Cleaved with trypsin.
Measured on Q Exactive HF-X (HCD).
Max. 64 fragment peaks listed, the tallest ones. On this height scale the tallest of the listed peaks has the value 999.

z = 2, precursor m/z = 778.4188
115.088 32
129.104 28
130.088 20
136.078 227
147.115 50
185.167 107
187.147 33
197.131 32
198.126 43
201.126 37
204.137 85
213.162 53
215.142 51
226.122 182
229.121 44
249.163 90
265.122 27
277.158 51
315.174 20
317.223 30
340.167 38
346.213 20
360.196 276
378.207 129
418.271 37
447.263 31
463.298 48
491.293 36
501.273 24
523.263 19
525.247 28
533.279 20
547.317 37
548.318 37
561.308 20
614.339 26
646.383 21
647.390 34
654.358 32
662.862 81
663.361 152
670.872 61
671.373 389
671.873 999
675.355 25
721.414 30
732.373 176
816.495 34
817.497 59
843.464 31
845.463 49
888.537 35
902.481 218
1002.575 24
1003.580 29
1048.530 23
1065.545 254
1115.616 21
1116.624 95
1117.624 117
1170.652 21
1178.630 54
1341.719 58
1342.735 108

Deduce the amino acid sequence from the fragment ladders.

With a charge of 2+, the precursor at m/z 778.4188 amounts to 1554.823 Da as a neutral molecule.

Start at 19.018 (water plus a proton) and follow the y series from the C-terminus:
y1 147.115: +128.097 = K
y3 346.213: +199.098 = a mass that would fit A + Q
y4 447.263: +101.050 = T
y5 561.308: +114.045 = N
y6 675.355: +114.047 = N
y7 732.373: +57.018 = G
y8 845.463: +113.090 = L/I
y9 902.481: +57.018 = G
y10 1065.545: +163.064 = Y
y11 1178.630: +113.085 = L/I
Going from the last y ion to the whole peptide (MH+): 377.20 = an unread stretch

b series (read from the N-terminus; start 1.007, a proton):
b2 215.142: +214.135 = a mass that would fit L/I + T
b3 378.207: +163.065 = Y
b4 491.293: +113.086 = L/I
b5 654.358: +163.065 = Y

From these steps alone: [214.135 Da]YLYGLGNNT[199.098 Da]K. Read L as L or I.

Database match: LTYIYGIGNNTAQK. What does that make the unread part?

LT accounts for the 214.135 gap (calc. 214.132).
AQ accounts for the 199.098 gap (calc. 199.096).
Its calculated mass is 1554.804 Da, and the precursor gives 1554.823.

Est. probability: 0.99
Peak assignments: [(360.196, "b3-H2O"), (1065.545, "y10"), (136.078, "imm. Y"), (902.481, "y9"), (732.373, "y7"), (378.207, "b3"), (1178.630, "y11"), (215.142, "b2"), (147.115, "y1"), (845.463, "y8"), (463.298, "a4"), (491.293, "b4"), (187.147, "a2"), (654.358, "b5"), (197.131, "b2-H2O"), (447.263, "y4"), (129.104, "y1-H2O"), (675.355, "y6"), (1048.530, "y10-NH3"), (130.088, "y1-NH3"), (346.213, "y3"), (533.279, "y10 2+"), (561.308, "y5")]